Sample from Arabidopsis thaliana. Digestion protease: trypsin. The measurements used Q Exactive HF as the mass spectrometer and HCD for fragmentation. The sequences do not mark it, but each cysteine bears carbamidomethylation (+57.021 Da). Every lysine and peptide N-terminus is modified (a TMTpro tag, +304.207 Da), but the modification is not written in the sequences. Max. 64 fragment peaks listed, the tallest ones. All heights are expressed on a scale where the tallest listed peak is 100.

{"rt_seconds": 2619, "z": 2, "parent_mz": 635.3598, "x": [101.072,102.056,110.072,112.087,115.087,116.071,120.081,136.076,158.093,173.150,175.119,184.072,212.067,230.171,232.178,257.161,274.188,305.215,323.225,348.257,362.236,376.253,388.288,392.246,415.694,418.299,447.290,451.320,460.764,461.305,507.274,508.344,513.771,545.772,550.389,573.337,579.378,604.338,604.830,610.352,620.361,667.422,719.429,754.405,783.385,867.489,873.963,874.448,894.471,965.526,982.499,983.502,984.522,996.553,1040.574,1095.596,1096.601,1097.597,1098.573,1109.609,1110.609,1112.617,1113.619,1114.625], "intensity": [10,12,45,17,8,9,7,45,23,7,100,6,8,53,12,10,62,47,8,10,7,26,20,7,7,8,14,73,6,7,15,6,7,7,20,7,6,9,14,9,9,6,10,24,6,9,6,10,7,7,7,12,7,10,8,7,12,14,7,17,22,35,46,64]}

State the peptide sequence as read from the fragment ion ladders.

Precursor: m/z 635.3598; charge: 2+; neutral mass: 1268.705 Da.

y series, read from the C-terminus, beginning at water plus a proton (19.018):
y1 175.119: +156.101 = R
y2 274.188: +99.069 = V
y(n) 573.337: +299.149 = a gap (could be L/I + W, in either order)
y(n) 894.471: +321.134 = residues not identified by this step
From the final y ion to the whole peptide (MH+): 375.24 = A with the terminal +304.21

Take a proton (1.007) as the start and read the b series from the N-terminus:
b1 376.253: +375.246 = A with the terminal +304.21
b2 447.290: +71.037 = A
b3 610.352: +163.062 = Y
b5 754.405: +144.053 = a gap (could be G + S, in either order)
b6 867.489: +113.084 = L/I
b8 1095.596: +228.107 = a gap (could be D + L/I, or E + V, or M + P, in either order)
Last b ion to whole peptide (MH+, less water): 156.11 = R

Across the two ladders, b 610.352 to the complement of y 573.337: 87.03 = S
Across the two ladders, b 754.405 to the complement of y 573.337: 57.02 = G
Across the two ladders, b 867.489 to the complement of y 274.188: 129.04 = E

The assignment is AAYSGLEVR, and calculation gives its mass as 1268.705 Da. The mass differences alone cannot distinguish L from I.

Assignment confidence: 99%
Peak annotations: 102.056 is imm E, 112.087 is imm R-NH3, 136.076 is imm Y, 158.093 is y1-NH3, 175.119 is y1, 257.161 is y2-NH3, 274.188 is y2, 305.215 is cleaved tag, 348.257 is a1, 376.253 is b1, 447.290 is b2, 573.337 is y5, 610.352 is b3, 754.405 is b5, 867.489 is b6, 894.471 is y8, 1095.596 is b8